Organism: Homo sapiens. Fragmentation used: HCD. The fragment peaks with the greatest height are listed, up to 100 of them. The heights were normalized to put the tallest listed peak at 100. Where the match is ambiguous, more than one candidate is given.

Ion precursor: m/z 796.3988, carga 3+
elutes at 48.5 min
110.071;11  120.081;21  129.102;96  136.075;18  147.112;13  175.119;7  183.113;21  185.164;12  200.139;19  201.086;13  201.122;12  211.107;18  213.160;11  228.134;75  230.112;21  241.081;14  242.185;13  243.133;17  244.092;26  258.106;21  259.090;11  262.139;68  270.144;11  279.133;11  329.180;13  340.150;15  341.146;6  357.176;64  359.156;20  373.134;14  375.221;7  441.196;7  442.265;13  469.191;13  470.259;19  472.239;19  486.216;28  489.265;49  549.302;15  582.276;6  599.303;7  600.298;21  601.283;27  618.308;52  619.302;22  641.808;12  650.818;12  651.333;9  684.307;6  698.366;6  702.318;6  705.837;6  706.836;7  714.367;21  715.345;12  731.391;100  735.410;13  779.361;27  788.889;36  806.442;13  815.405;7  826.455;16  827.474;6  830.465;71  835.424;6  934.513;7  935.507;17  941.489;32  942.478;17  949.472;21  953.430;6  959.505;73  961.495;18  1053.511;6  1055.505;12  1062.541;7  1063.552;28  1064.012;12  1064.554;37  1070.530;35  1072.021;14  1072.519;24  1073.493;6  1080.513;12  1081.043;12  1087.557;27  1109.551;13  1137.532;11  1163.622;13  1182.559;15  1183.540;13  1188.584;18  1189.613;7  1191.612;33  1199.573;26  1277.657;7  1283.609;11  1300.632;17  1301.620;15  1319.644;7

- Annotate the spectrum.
  262.139 (y2 +KD); 375.221 (y3 +L); 489.265 (y4 +N); 618.308 (y5 +E); 731.391 (y6 +L); 830.465 (y7 +V); 959.505 (y8 +E); 1087.557 (y9 +Q); 1080.513 (y18++); 1137.532 (y19++ +N); 228.134 (b2 +LN); 357.176 (b3 +E); 486.216 (b4 +E); 599.303 (b5 +L); 826.455 (b7 +KV); 941.489 (b8 +D); 1070.530 (b9 +E); 1199.573 (b10 +E); 600.298 (b10++); 1300.632 (b11 +T); 650.818 (b11++); 779.361 (b13++ +QE); 472.239 (y4-NH3); 601.283 (y5-NH3); 714.367 (y6-NH3); 942.478 (y8-NH3); 715.345 (y12-NH3++); 1072.021 (y18-NH3++); 211.107 (b2-NH3); 340.150 (b3-NH3); 469.191 (b4-NH3); 582.276 (b5-NH3); 1053.511 (b9-NH3); 1182.559 (b10-NH3); 1283.609 (b11-NH3); 641.808 (b11-H2O++); 705.837 (b12-H2O++); 200.139 (a2); 329.180 (a3); 185.164 (internal VL-CO); 213.160 (internal VL); 230.112 (internal TQ); 241.081 (internal EE-H2O); 242.185 (internal LK); 243.133 (internal EL); 244.092 (internal NE); 258.106 (internal QE); 259.090 (internal EE); 341.146 (internal ETQ-H2O); 359.156 (internal ETQ); 373.134 (internal NEE); 470.259 (internal QEVL); 1072.519 (y18-NH3++ isotope)

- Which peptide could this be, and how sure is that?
  LNEELKVDEETQEVLENLKD
Conf.: very strong, 99%
Lower-ranked matches: none close

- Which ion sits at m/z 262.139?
  You are looking at y2 at m/z 262.139, which corresponds to the last 2 residues (KD), charge 1+.

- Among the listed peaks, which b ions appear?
  b2, b3, b4, b5, b7, b8, b9, b10, b11 and b13.

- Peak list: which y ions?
  y2, y3, y4, y5, y6, y7, y8, y9, y18 and y19.

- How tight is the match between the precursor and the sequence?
  Against the calculated m/z of 796.3990, the error is -0.2 ppm.